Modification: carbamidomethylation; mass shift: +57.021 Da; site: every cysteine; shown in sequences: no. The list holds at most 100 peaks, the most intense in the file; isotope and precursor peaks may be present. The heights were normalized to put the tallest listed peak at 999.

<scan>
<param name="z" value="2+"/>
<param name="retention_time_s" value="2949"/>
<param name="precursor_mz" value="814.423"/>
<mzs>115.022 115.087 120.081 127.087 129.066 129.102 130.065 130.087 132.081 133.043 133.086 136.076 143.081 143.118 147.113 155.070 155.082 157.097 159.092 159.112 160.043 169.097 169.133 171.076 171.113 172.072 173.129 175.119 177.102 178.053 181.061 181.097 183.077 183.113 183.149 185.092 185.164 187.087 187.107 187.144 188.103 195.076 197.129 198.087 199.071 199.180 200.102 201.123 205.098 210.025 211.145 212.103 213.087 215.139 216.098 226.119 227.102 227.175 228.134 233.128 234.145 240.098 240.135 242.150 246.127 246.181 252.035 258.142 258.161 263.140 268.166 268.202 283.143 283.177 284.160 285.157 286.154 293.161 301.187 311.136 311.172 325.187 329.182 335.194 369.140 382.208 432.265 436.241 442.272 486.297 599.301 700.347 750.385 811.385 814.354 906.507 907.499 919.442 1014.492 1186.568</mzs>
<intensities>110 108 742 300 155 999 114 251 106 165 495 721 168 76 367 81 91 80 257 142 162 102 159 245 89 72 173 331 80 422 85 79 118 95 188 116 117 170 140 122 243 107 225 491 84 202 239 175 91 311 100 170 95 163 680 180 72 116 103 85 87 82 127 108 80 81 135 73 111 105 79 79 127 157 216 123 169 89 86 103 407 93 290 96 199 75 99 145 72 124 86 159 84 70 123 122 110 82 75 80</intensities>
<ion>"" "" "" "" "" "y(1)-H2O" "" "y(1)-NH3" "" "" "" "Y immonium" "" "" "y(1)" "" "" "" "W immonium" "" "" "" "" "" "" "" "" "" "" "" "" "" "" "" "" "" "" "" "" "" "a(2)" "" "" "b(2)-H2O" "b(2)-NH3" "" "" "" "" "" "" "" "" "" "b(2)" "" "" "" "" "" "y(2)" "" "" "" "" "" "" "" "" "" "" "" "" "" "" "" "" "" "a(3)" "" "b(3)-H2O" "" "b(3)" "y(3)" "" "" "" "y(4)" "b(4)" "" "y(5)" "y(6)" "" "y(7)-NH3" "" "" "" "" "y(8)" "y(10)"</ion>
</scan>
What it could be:
  NTILATWQTYTTSK: secure
Mods: none
Calculated mass: 1626.8253 Da
Bonds covered: 10 of 13
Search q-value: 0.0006
Protein match: Eukaryotic translation initiation factor 2A (eif2a.L, A0A1L8GAF3)

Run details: Derived from Xenopus laevis. Sample conditions: material: oocyte lysate, cross-linked, size-exclusion void-volume fractions; time: stage II oocyte. Proteolytic enzyme: trypsin. Source instrument: Q Exactive.